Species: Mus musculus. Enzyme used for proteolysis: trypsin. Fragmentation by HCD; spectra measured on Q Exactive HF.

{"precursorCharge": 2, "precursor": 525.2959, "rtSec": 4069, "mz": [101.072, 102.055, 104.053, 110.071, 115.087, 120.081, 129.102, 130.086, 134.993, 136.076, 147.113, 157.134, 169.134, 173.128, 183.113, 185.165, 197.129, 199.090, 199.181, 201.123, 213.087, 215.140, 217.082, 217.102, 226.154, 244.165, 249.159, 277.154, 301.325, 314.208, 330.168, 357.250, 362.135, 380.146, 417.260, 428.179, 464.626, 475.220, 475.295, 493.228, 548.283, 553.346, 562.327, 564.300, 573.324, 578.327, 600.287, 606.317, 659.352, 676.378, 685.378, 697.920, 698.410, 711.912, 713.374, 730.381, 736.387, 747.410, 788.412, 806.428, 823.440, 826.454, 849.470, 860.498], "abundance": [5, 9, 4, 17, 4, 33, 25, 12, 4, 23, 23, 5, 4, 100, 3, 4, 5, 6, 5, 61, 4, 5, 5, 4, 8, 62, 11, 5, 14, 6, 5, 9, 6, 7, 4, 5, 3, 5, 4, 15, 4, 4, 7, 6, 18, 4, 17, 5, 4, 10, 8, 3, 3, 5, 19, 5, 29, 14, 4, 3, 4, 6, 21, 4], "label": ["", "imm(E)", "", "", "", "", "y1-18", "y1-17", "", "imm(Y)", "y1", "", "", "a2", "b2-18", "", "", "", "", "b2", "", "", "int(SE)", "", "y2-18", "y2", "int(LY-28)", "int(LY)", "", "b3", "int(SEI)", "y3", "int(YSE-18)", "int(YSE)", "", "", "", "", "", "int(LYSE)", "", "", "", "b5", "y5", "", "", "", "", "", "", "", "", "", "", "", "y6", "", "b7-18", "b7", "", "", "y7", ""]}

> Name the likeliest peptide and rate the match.
SLLYSEIPK
Conf.: 99%
Next best: nothing close

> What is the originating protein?
Dipeptidyl peptidase 9 (Dpp9, Q8BVG4), residues 84 to 92.

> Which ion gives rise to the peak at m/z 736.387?
m/z 736.387 is labelled y6, which refers to the last 6 residues (YSEIPK), charge 1+.